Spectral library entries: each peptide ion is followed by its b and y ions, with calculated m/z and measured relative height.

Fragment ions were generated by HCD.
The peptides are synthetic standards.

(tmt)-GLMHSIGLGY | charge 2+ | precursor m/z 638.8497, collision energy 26
182.0812 2 y1
239.1026 8 y2
352.1867 3 y3
378.2072 30 b5++
409.2082 5 y4
434.7492 12 b6++
463.2600 100 b7++
519.8020 44 b8++
522.2922 5 y5
531.3162 6 b3
548.3127 44 b9++
609.3243 3 y6
668.3751 14 b4
755.4072 14 b5
868.4912 12 b6
925.5127 6 b7
1038.5968 2 b8

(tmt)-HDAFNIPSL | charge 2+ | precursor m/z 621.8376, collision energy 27
219.1339 5 y2
316.1867 100 y3
350.6844 2 b4++
407.7059 46 b5++
429.2708 4 y4
464.2479 19 b6++
482.2561 2 b2
512.7743 2 b7++
553.2932 3 b3
556.2903 1 b8++
700.3616 4 b4
814.4045 25 b5
927.4886 70 b6

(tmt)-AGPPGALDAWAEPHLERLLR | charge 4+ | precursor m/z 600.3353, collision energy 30
175.1190 9 y1
288.2030 4 y2
301.2073 3 b1
358.2288 24 b2
455.2816 7 b3
473.9334 4 y11+++
517.3169 38 y8++
581.8382 18 y9++
609.3558 70 b5
617.3568 76 y10++
680.3929 100 b6
710.3964 77 y11++
745.9150 63 y12++
793.4769 10 b7
803.4285 100 y13++
859.9705 17 y14++
895.4890 4 y15++
908.5039 13 b8
923.9998 6 y16++
972.5261 6 y17++
979.5410 20 b9

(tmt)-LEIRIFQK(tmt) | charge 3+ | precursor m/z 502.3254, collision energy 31
252.6708 2 y2++
326.2050 3 y3++
343.2543 6 b1
371.2447 16 b4++
376.2757 16 y1
427.7867 1 b5++
472.2969 51 b2
501.3209 3 b6++
504.3343 19 y2
517.3396 100 y6++
565.3502 4 b7++
581.8609 9 y7++
585.3809 5 b3
651.4027 15 y3
764.4868 11 y4

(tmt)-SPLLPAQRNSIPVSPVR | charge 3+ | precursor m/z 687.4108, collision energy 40
175.1190 100 y1
186.1237 5 y3++
274.1874 2 y2
317.2022 74 b1
327.7003 3 y6++
371.2401 17 y3
384.2423 6 y7++
414.2550 3 b2
458.2722 12 y4
527.3391 51 b3
546.8400 3 b8++
557.3406 4 y5
603.8615 2 b9++
626.8597 2 y11++
640.4232 48 b4
647.3774 11 b10++
654.3933 37 y6
703.9195 10 b11++
710.9046 6 y13++
737.4759 1 b5
752.4459 2 b12++
767.4774 6 y7
801.9801 2 b13++
808.5130 4 b6
823.9886 2 y15++
845.4961 2 b14++
854.5094 6 y8
872.5151 7 y16++
936.5716 3 b7
943.5567 3 b16++
968.5524 7 y9

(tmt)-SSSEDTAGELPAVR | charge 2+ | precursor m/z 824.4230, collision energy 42
175.1190 100 y1
274.1874 10 y2
317.2022 34 b1
345.2245 5 y3
404.2343 19 b2
442.2773 48 y4
491.2663 14 b3
555.3613 44 y5
620.3089 17 b4
684.4039 2 y6
735.3358 49 b5
741.4254 6 y7
812.4625 8 y8
836.3835 16 b6
907.4206 10 b7
913.5101 30 y9
964.4421 19 b8
1028.5371 5 y10
1093.4846 26 b9
1157.5797 2 y11
1206.5687 4 b10
1244.6117 3 y12
1331.6438 2 y13
1473.7271 4 b13

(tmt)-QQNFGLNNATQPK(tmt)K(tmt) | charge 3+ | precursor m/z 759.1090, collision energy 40
120.0811 19 F immonium
358.2288 48 b1
376.2757 54 y1
415.7968 29 y3++
479.8261 6 y4++
486.2874 37 b2
530.3500 8 y5++
565.8685 6 y6++
600.3303 58 b3
679.9114 4 y8++
733.5336 12 y2
747.3987 37 b4
804.4202 69 b5
830.5864 100 y3
917.5042 31 b6
958.6450 4 y4
1031.5471 21 b7
1059.6926 19 y5
1145.5901 12 b8
1216.6272 8 b9
1244.7727 6 y7
1317.6749 8 b10

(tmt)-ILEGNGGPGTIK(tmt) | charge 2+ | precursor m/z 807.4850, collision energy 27
343.2543 96 b1
376.2757 100 y1
456.3383 50 b2
489.3598 27 y2
585.3809 70 b3
590.4075 7 y3
636.3615 9 y11++
642.4024 15 b4
647.4290 4 y4
744.4817 38 y5
756.4453 25 b5
801.5032 20 y6
813.4668 16 b6
858.5247 22 y7
870.4882 24 b7
972.5676 7 y8
1024.5625 3 b9
1029.5890 30 y9
1125.6101 10 b10
1158.6316 17 y10
1238.6942 14 b11
1271.7157 26 y11

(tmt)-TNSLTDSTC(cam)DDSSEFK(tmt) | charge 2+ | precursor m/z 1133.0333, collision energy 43
331.2179 56 b1
376.2757 80 y1
445.2608 84 b2
523.3442 58 y2
532.2928 100 b3
645.3769 38 b4
652.3867 17 y3
739.4188 13 y4
746.4246 28 b5
826.4508 40 y5
861.4515 78 b6
941.4777 15 y6
948.4836 10 b7
1324.5889 9 b10

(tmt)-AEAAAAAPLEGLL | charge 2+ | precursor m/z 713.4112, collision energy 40
132.1019 3 y1
245.1860 4 y2
301.2073 6 b1
430.2499 13 b2
431.2500 2 y4
501.2870 17 b3
544.3341 5 y5
572.3242 37 b4
641.3868 2 y6
643.3613 76 b5
714.3984 97 b6
785.4355 100 b7
995.5723 2 b9